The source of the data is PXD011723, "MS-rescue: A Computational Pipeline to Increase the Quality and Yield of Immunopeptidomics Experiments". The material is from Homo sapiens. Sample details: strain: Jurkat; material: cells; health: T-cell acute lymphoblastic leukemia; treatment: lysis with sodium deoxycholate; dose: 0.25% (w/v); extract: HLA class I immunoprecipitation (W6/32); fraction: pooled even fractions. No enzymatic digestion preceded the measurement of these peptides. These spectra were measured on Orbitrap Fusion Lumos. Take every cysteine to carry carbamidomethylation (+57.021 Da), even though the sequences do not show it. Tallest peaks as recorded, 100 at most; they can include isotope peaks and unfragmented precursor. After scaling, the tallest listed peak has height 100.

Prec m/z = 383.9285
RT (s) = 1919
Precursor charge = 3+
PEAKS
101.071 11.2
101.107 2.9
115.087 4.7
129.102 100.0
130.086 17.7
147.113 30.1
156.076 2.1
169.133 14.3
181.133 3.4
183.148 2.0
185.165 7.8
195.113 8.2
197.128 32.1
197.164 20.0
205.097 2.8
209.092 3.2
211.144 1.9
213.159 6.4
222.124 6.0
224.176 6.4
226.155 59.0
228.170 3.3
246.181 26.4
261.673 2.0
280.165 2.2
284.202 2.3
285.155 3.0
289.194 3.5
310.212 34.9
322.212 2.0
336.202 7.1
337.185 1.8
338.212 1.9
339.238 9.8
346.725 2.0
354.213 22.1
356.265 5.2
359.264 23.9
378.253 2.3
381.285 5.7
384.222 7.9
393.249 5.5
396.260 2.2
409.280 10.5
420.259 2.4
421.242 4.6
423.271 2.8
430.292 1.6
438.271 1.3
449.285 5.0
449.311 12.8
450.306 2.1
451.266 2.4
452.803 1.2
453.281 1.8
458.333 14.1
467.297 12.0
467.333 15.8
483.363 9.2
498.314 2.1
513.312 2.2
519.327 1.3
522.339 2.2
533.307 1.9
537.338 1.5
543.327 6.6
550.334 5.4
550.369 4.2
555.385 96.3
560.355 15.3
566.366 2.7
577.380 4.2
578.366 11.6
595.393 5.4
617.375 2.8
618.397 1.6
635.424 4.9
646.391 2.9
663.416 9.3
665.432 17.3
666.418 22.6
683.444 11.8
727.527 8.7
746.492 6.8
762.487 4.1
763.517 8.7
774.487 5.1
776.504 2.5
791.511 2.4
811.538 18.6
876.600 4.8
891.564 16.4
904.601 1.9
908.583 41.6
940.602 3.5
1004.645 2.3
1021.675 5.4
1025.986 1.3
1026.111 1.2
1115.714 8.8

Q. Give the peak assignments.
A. immonium Q (101.071); a1+ (101.107); y1-H2O+ (129.102); y1-NH3+ (130.086); y1+ (147.113); internal PV-CO (169.133); internal LP-CO (183.148); internal VI-CO (185.165); internal PV (197.128); internal LP (211.144); internal VI (213.159); b2-H2O+ (224.176); internal PK (226.155); y2-H2O+ (228.170); y2+ (246.181); b5-H2O++ (289.194); internal PVI (310.212); b3-NH3+ (322.212); b6-NH3++ (338.212); b3+ (339.238); b6++ (346.725); internal PKQ (354.213); y3+ (359.264); p-NH3+++ (378.253); b7++ (396.260); internal PVIV (409.280); internal QPVI (438.271); b4-NH3+ (450.306); internal PKQP (451.266); b8++ (452.803); internal KQPV (453.281); y4+ (458.333); internal LPKQ (467.297); b4+ (467.333); internal PKQPV (550.334); y5+ (555.385); b5-H2O+ (577.380); b5-NH3+ (578.366); b5+ (595.393); internal PKQPVI (663.416); y6-NH3+ (666.418); y6+ (683.444); a7+ (763.517); b7-NH3+ (774.487); b7+ (791.511); y7+ (811.538); a8+ (876.600); y8-NH3+ (891.564); b8+ (904.601); y8+ (908.583); y9-NH3+ (1004.645); y9+ (1021.675)

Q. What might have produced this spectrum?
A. KLPKQPVIVK (confidence 0.99)